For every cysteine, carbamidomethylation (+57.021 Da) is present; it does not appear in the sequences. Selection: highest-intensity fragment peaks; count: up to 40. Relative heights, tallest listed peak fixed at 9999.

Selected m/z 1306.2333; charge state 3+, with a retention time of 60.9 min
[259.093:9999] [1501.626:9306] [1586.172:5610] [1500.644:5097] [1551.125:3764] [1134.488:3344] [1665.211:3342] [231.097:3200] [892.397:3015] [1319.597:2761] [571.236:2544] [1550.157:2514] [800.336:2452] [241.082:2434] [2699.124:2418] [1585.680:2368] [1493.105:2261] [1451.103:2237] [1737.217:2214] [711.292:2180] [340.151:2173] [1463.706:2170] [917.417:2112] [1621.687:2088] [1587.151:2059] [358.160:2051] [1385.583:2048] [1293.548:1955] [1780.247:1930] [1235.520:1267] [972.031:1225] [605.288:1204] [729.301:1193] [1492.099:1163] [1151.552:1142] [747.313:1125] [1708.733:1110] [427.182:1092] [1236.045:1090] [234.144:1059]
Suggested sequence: EEVSGSSAAVTENADSDRISDEANSNFNQGTENEQSK
Confidence: 90%
PTMs: none
Chemical formula: C154H242N48O72
Mass error: +0.8 ppm
Bond coverage: 11 of 36
Source protein: Protein ITPRID2 (ITPRID2, P28290)
Residues: 361-397
Protein's organism: Homo sapiens
Measured neutral mass: 3915.678 Da
Ion assignments:
* 231.10 = a2
* 234.14 = y2
* 241.08 = b2-H2O
* 259.09 = b2
* 340.15 = b3-H2O
* 358.16 = b3
* 427.18 = b4-H2O
* 571.24 = b6-H2O
* 605.29 = y5
* 729.30 = b8-H2O
* 747.31 = b8
* 800.34 = b9-H2O
* 892.40 = y8
* 917.42 = b10
* 1134.49 = y10
* 1235.52 = y22++
* 1385.58 = y25++
* 1492.10 = y27-NH3++
* 1500.64 = y27++
* 1550.16 = y28++
* 1585.68 = y29++
* 1586.17 = y29++ isotope
* 1780.25 = y34++

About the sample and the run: The sample was sourced from Homo sapiens. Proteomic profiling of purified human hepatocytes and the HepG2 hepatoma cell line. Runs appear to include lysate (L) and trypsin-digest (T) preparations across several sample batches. Recorded for this sample: method: Q Exactive, LC-MS/MS. The sample was digested using trypsin. Fragmentation was done with HCD.